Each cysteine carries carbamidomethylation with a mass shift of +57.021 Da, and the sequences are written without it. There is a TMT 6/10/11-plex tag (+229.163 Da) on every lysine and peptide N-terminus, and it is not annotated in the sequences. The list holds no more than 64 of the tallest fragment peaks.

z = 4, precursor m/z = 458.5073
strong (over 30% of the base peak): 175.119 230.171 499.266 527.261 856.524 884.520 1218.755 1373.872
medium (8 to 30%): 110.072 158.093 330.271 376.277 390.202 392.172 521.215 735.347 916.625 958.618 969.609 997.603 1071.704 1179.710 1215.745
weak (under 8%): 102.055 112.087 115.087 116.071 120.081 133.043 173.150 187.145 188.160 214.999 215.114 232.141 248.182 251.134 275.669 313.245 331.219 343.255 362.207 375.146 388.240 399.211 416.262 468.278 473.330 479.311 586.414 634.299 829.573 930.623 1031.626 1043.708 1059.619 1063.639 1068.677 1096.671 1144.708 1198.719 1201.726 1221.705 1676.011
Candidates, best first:
#1 CHKLVTIECGR | 99%
Calculated mass: 1830.0010 Da
Backbone bonds with an ion: 10 of 10
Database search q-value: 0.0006
Protein: Protein kinase C iota type (PRKCI, P41743)
Protein's organism: Homo sapiens
Neutral mass: 1830.000 Da
Annotation: 175.119 = y1; 232.141 = y2; 392.172 = y3; 521.215 = y4; 634.299 = y5; 735.347 = y6; 390.202 = b1; 527.261 = b2; 884.520 = b3; 997.603 = b4; 1096.671 = b5; 158.093 = y1-NH3; 215.114 = y2-NH3; 375.146 = y3-NH3; 1179.710 = b6-H2O; 362.207 = a1; 499.266 = a2; 856.524 = a3; 969.609 = a4; 1068.677 = a5; 102.055 = E immonium; 110.072 = H immonium; 112.087 = R-NH3 immonium; 133.043 = C(cam) immonium; 230.171 = intact tag

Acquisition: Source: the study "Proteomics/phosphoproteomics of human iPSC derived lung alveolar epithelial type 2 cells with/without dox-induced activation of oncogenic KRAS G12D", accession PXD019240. The analysed material came from Homo sapiens. Sample conditions: strain: iPSC line with NKX2-1 GFP and SFTPC tdTomato reporters; material: iPSC-derived alveolar epithelial type 2 cells; genotype: doxycycline-inducible KRAS G12D in AAVS1; extract: whole proteome; tmt mix: doxycycline vs vehicle. The digest was prepared with trypsin. Instrument: Q Exactive HF-X. The software merged each recognised isotope cluster into one peak at charge 1.